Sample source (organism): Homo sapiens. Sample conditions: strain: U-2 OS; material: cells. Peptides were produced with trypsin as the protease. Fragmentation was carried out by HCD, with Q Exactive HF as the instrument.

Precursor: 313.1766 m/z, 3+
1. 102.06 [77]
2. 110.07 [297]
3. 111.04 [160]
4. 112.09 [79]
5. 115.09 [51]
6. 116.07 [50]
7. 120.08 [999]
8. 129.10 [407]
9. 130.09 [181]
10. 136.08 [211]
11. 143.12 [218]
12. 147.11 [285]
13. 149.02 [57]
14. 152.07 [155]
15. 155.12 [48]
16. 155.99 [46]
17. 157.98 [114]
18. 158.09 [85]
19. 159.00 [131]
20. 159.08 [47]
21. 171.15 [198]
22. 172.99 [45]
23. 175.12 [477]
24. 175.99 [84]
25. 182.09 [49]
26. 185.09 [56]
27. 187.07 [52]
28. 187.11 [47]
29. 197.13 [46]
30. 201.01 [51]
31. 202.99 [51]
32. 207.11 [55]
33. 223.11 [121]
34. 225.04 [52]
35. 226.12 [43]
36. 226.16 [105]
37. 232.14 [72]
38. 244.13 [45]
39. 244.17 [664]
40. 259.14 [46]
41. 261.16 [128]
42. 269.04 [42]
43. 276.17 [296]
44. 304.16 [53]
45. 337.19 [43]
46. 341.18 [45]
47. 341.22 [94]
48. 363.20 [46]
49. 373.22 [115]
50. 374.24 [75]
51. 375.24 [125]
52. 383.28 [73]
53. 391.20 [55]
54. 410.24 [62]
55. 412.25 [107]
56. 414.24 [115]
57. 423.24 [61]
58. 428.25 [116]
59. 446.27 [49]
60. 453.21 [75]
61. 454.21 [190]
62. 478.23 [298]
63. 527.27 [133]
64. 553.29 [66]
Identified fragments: 102.06 is imm E, 112.09 is imm R-NH3, 136.08 is imm Y, 158.09 is y1-NH3+, 175.12 is y1+, 259.14 is y2-NH3+, 276.17 is y2+, 363.20 is b3+, 375.24 is y3+, 446.27 is y4+
Match: KYAEAVTR (0.99)
Elemental formula: C41H68N12O13
Precursor error: +5.4 ppm
Intensity explained: 18%
Cleavages seen: 5 of 7
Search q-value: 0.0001
From protein: Phosphoglycerate kinase 1 (PGK1, P00558)
Measured neutral mass: 936.508 Da